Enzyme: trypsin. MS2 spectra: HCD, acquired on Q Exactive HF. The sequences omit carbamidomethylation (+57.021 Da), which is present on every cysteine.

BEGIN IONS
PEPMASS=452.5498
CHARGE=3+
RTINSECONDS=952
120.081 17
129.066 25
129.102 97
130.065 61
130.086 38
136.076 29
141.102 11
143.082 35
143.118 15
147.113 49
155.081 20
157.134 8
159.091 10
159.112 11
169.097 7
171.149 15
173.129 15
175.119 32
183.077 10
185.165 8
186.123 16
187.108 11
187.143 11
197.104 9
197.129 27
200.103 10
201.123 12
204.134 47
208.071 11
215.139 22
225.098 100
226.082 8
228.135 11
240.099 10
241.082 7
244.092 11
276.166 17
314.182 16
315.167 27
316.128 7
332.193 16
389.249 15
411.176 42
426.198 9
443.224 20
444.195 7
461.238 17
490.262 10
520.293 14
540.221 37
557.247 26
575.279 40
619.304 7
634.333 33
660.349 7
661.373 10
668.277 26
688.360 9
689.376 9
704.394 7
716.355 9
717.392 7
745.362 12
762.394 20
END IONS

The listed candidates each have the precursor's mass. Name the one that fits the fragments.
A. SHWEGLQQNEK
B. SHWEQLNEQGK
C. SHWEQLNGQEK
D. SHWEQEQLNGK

Answer: B

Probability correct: 0.99
Labelled peaks:
m/z 129.102: y1-H2O
m/z 130.086: y1-NH3
m/z 147.113: y1
m/z 159.091: immonium W
m/z 186.123: y2-H2O
m/z 187.108: y2-NH3
m/z 197.104: a2
m/z 204.134: y2
m/z 225.098: b2
m/z 314.182: y3-H2O
m/z 315.167: y3-NH3
m/z 332.193: y3
m/z 411.176: b3
m/z 443.224: y4-H2O
m/z 461.238: y4
m/z 540.221: b4
m/z 575.279: y5
m/z 668.277: b5
m/z 688.360: y6